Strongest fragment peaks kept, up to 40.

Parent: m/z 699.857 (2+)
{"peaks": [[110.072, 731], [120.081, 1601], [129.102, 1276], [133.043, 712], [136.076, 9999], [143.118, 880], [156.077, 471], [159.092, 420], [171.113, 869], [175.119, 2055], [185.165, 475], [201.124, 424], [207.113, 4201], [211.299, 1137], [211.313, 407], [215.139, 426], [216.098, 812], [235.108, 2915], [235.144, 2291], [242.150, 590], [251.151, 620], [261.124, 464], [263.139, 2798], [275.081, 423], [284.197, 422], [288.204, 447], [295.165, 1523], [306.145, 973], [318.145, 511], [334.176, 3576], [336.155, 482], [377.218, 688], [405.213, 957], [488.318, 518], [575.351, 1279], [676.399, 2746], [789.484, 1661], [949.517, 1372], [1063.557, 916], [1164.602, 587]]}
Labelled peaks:
- immonium C(cam), 133.043
- immonium Y, 136.076
- y1+, 175.119
- internal SL, 201.124
- a2+, 207.113
- internal LT, 215.139
- internal TN, 216.098
- b2+, 235.108
- internal NC[Carbamidomethyl], 275.081
- y2+, 288.204
- b3-H2O+, 318.145
- b3+, 336.155
- y4+, 488.318
- y5+, 575.351
- y6+, 676.399
- y7+, 789.484
- y8+, 949.517
- y9+, 1063.557
- y10+, 1164.602
Possible identities: {"YATNC[Carbamidomethyl]LTSSLLR": "near certain"}
PTMs: carbamidomethylation on C5 | Calculated monoisotopic mass: 1397.6973 Da | Intensity explained: 58% | Bonds covered: 9 of 11 | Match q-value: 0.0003

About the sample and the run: The sample was prepared from Macrostomum lignano. Experimental condition: strain: DV1. The protease used was trypsin. MS2 spectra: HCD, acquired on Q Exactive.